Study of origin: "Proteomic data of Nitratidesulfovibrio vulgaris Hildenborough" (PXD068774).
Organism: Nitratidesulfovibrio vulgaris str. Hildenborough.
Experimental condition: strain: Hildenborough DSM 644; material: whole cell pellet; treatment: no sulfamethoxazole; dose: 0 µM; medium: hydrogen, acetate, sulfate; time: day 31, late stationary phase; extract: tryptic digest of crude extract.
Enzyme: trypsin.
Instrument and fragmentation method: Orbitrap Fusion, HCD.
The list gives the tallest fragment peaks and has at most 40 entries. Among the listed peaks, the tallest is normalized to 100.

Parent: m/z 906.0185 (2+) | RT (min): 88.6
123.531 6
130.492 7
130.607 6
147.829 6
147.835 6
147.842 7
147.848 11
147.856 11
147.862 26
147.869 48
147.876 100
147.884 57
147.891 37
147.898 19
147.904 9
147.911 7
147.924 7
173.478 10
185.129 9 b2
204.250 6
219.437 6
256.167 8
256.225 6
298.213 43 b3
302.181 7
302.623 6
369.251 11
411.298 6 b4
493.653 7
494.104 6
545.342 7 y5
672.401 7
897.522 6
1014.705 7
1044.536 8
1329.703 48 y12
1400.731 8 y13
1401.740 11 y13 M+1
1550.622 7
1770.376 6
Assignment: ALIIAPEENTTLALSVR [very likely, 90%]
Mods: none
Chemical formula: C80H139N21O26
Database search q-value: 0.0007
Protein match: Large ribosomal subunit protein uL4 (rplD, Q72CH9)
Protein positions: 151-167
Organism: Nitratidesulfovibrio vulgaris
Neutral mass: 1810.022 Da
Residues whose order the peaks leave open: A1-L2, P6-L12, A13-R17